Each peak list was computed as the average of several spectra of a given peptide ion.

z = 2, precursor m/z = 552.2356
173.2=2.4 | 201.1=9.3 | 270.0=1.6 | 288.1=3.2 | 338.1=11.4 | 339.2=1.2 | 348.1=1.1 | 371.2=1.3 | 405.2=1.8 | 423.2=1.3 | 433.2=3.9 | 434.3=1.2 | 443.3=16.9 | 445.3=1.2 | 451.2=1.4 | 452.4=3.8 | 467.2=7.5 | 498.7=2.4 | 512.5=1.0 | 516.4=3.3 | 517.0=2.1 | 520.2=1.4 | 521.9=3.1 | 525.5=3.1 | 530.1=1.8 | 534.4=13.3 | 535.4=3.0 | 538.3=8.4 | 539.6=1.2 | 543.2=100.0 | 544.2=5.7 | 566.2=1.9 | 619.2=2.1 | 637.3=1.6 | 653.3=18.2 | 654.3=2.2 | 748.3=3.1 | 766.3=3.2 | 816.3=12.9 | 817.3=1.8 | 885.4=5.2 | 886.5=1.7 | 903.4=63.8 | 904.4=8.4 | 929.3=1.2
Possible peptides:
1. AESYDAEYR [near certain, 99%]
Modified residues: none; Calculated monoisotopic mass: 1102.4567 Da; Cleavages seen: 7 of 8; Protein: Large ribosomal subunit protein uL30C (rpl701, O60143); Taxon: Schizosaccharomyces pombe; Residues whose order the peaks leave open: Y8-R9
Labelled peaks: a2 at 173.2; b2 at 201.1; b3 at 288.1; y2 at 338.1; b4-H2O at 433.2; b4-H2O 13C at 434.3; y7-H2O++ at 443.3; b4 at 451.2; y7++ at 452.4; y3 at 467.2; y8++ at 517.0; y4 at 538.3; precursor-H2O++ at 543.2; b5 at 566.2; b6-H2O at 619.2; b6 at 637.3; y5 at 653.3; y5 13C at 654.3; b7-H2O at 748.3; b7 at 766.3; y6 at 816.3; y6 13C at 817.3; y7-H2O at 885.4; y7-H2O 13C at 886.5; y7 at 903.4; y7 13C at 904.4

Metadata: The specimen is from Schizosaccharomyces pombe. Fragmented using CID. Fragment tolerance: 0.5 m/z.